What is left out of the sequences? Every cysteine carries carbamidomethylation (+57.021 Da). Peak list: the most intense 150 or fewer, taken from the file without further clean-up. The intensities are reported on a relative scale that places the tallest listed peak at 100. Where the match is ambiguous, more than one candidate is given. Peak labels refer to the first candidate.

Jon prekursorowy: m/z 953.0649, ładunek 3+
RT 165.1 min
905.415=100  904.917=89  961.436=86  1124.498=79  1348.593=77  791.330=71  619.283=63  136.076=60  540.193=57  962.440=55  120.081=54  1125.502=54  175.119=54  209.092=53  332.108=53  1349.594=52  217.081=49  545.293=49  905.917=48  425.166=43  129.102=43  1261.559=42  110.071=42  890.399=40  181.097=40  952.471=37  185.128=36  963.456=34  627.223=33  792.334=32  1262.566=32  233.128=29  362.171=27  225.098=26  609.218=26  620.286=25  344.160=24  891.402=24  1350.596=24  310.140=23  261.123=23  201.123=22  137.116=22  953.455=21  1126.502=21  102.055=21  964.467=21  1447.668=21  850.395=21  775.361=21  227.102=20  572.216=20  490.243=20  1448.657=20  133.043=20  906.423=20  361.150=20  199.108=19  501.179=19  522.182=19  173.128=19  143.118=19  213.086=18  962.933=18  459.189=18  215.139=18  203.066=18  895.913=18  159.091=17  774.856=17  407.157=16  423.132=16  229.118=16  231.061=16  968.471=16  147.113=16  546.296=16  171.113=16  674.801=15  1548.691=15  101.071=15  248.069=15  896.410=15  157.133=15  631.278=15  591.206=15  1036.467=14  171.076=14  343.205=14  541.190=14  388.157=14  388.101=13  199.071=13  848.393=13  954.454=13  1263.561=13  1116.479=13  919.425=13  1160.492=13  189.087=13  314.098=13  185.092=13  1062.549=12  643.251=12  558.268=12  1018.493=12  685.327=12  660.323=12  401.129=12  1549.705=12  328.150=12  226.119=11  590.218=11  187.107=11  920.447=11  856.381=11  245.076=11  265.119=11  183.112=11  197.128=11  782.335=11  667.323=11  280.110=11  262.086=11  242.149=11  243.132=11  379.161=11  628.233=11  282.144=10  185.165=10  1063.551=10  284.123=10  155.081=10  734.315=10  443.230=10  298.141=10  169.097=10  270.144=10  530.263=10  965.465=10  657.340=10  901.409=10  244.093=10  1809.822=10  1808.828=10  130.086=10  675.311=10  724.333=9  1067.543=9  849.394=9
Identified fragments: y1+ = 175.119; y3+ = 490.243; y4+ = 619.283; y5+ = 734.315; y6+ = 791.330; y7+ = 890.399; y8+ = 961.436; y9+ = 1124.498; y10+ = 1261.559; y10++ = 631.278; y11+ = 1348.593; y11++ = 674.801; y12+ = 1447.668; y12++ = 724.333; y13++ = 774.856; y14++ = 856.381; y15+ = 1808.828; y15++ = 904.917; b2+ = 209.092; b3+ = 310.140; b4+ = 425.166; b5+ = 540.193; b6+ = 627.223; y15-H2O++ = 895.913; b4-H2O+ = 407.157; b5-H2O+ = 522.182; b6-H2O+ = 609.218; a2+ = 181.097; a3+ = 282.144; internal-AV-CO = 143.118; internal-VS-H2O = 169.097; internal-AV = 171.113; internal-TV-CO = 173.128; internal-TV-H2O = 183.112; internal-DP-CO = 185.092; internal-VS = 187.107; internal-TD-CO = 189.087; internal-TD-H2O = 199.071; internal-PT = 199.108; internal-TV = 201.123; internal-DS = 203.066; internal-DP = 213.086; internal-TD = 217.081; internal-SH = 225.098; internal-DD = 231.061; internal-PY-CO = 233.128; internal-DE = 245.076; internal-SC = 248.069; internal-PY = 261.123; internal-YT = 265.119; internal-TDD-H2O = 314.098; internal-TDD = 332.108; internal-PYT-H2O = 344.160; internal-PYT = 362.171; internal-CFD = 423.132; internal-PYTVSH = 685.327; Q immonium = 101.071; E immonium = 102.055; H immonium = 110.071; F immonium = 120.081; C(cam) immonium = 133.043; Y immonium = 136.076; W immonium = 159.091; y4+ M+1 = 620.286; y13++ M+1 = 775.361; y6+ M+1 = 792.334; y7+ M+1 = 891.402; y15-H2O++ M+1 = 896.410; y15++ M+1 = 905.415; y15++ M+2 = 905.917; y15++ M+3 = 906.423; y8+ M+1 = 962.440; y9+ M+1 = 1125.502; y9+ M+2 = 1126.502; y10+ M+1 = 1262.566; y10+ M+2 = 1263.561; y11+ M+1 = 1349.594; y11+ M+2 = 1350.596; y15+ M+1 = 1809.822
Best hit: [Gln->pyro-Glu]-QPTDDSCFDPYTVSHYAVGDEWER [99%]
Molecular formula: C125H169N31O45S | Theoretical neutral mass: 2856.1610 Da | Share of listed intensity explained: 69% | Bonds covered: 19 of 23 | Taxon: Homo sapiens | Observed mass: 2856.173 Da | Residues whose order the peaks leave open: Q1-P2, C7-D9, W22-E23

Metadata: The specimen is from Homo sapiens. Sample conditions: material: breast tumour tissue (FFPE) spiked with super-SILAC mix. The technique used to fragment the peptides was HCD.